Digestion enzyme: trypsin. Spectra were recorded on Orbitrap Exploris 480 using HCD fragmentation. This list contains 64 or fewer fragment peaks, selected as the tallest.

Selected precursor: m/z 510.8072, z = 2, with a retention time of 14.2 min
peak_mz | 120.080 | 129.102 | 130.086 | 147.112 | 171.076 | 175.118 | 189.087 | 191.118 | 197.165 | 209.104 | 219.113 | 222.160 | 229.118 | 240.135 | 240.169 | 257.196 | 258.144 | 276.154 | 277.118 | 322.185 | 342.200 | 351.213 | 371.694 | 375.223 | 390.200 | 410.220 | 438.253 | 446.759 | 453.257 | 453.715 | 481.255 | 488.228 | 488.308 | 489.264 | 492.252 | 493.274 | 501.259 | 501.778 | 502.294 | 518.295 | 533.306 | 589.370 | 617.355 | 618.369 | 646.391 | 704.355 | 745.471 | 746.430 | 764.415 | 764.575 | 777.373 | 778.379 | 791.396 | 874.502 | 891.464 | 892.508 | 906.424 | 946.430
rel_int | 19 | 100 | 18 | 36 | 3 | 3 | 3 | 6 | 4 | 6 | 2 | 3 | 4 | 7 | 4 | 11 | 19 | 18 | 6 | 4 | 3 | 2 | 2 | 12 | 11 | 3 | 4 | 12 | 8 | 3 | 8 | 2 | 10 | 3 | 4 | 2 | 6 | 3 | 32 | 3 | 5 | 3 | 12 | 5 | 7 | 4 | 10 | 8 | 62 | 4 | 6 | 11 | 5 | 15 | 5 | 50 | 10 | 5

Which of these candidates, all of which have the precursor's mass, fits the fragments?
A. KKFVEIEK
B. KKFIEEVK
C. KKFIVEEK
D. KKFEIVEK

D - KKFEIVEK. Looking at matched b and y ions, we get 9 for A, 9 for B, 9 for C and 12 for D.

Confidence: near certain, 99%
Peak identities: 120.080 Imm-F, 129.102 y(1)-H2O, 130.086 y(1)-NH3, 147.112 y(1), 229.118 int(VE), 240.169 b(2)-NH3, 257.196 b(2), 258.144 y(2)-H2O, 276.154 y(2), 277.118 int(FE), 342.200 int(EIV), 375.223 y(3), 390.200 int(FEI), 438.253 y(7)-NH3^2, 446.759 y(7)^2, 488.308 y(4), 502.294 parent-NH3^2, 518.295 int(KFEI), 533.306 b(4), 617.355 y(5), 646.391 b(5), 764.415 y(6), 874.502 b(7), 892.508 y(7)